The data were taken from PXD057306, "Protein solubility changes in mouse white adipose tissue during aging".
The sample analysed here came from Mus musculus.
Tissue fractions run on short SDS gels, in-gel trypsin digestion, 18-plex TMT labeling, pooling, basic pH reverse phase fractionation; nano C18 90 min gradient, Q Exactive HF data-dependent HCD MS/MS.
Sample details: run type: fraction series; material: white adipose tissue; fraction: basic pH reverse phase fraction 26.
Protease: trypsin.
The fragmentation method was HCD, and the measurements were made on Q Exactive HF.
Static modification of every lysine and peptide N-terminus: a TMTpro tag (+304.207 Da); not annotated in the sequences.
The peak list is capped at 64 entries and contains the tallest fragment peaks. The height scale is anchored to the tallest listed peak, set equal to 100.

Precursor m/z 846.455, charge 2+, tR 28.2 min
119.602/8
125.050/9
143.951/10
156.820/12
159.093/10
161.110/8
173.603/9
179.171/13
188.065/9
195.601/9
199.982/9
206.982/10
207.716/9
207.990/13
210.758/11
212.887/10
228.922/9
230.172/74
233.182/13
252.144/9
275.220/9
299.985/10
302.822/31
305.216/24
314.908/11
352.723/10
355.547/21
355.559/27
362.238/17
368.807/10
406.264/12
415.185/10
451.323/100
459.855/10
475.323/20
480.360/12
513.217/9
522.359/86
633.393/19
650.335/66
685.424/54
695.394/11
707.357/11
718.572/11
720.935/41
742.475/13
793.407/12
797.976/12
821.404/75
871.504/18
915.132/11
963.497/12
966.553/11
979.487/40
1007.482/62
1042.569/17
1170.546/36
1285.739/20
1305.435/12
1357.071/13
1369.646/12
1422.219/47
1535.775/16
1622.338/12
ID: TEDGNWYAK
Conf.: very high
Alternative assignments: none close
Molecular formula: C64[13C]14H116N14[15N]4O23; Monoisotopic mass: 1690.8812 Da; Matched intensity: 46%; Cleavages seen: 7 of 8; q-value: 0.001; Neutral mass: 1690.895 Da; Residues the ladder does not order: E2-D3
Assigned peaks: 451.323 is y1, 522.359 is y2, 821.404 is b5, 650.335 is b3, 1007.482 is b6, 685.424 is y3, 979.487 is a6, 1170.546 is b7, 305.216 is tag ion, 871.504 is y4, 1042.569 is y6, 406.264 is b1, 793.407 is a5, 707.357 is b4, 159.093 is W immonium